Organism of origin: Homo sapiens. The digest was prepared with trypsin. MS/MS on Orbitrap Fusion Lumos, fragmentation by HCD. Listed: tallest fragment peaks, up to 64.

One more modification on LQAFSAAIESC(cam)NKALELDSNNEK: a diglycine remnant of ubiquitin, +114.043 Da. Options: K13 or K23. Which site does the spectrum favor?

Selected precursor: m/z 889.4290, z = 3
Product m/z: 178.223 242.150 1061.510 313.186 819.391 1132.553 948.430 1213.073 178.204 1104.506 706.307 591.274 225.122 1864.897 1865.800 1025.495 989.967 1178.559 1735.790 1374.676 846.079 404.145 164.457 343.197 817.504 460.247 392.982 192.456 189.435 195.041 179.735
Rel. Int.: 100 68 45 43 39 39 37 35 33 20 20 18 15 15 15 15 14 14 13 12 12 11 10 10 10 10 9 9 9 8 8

The site of modification is K13; the peptide is LQAFSAAIESC(cam)NK(gg)ALELDSNNEK. A modification at K13 accounts for y7 at 819.391, y9 at 1061.510 and y10 at 1132.553, whereas one at K23 does not.

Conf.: 99%
Identified fragments:
- b2, 242.150
- y9, 1061.510
- b3, 313.186
- y7, 819.391
- y10, 1132.553
- y8, 948.430
- y21++, 1213.073
- y6, 706.307
- y5, 591.274
- b2-NH3, 225.122
- b11, 1178.559
- y14, 1735.790
- y11, 1374.676
- SAAI internal, 343.197
- b4, 460.247